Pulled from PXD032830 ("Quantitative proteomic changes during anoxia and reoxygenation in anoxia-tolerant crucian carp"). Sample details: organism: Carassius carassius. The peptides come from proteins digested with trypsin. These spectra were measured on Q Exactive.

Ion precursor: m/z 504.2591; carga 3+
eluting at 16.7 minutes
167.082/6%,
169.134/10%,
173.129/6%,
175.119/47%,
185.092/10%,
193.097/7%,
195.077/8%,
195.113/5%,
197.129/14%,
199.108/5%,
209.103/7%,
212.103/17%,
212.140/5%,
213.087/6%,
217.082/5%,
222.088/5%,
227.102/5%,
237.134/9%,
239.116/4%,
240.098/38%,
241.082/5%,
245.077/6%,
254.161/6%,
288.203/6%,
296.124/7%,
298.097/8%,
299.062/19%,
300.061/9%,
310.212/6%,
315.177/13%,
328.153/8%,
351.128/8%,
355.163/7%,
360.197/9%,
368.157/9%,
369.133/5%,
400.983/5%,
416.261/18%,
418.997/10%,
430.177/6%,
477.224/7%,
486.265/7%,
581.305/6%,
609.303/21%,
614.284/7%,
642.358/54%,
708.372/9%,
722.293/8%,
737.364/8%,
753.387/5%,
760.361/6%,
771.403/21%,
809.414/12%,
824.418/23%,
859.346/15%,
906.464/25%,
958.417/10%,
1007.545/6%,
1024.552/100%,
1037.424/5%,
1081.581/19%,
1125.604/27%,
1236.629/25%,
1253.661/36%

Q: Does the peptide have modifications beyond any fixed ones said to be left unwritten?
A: Nope.

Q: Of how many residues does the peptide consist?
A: Its length is 12 residues.

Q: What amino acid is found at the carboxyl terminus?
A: Arginine (R)

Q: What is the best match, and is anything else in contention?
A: EQQTPREPEQLR (99%)

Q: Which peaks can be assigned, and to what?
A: 1024.55 y8, 642.36 y5, 175.12 y1, 240.10 b2-H2O, 1253.66 y10, 1125.60 y9, 1236.63 y10-NH3, 771.40 y6, 416.26 y3, 368.16 b3-H2O, 355.16 PEQ internal, 254.16 PR internal, 288.20 y2, 753.39 y6-H2O, 199.11 TP internal, 241.08 b2-NH3, 227.10 EP internal
Probably co-isolated: VC[+57.0215]HAHPTVSEAFR, 3+, precursor 504.25. Ions: 609.30 y5, 708.37 y6, 809.41 y7, 906.46 y8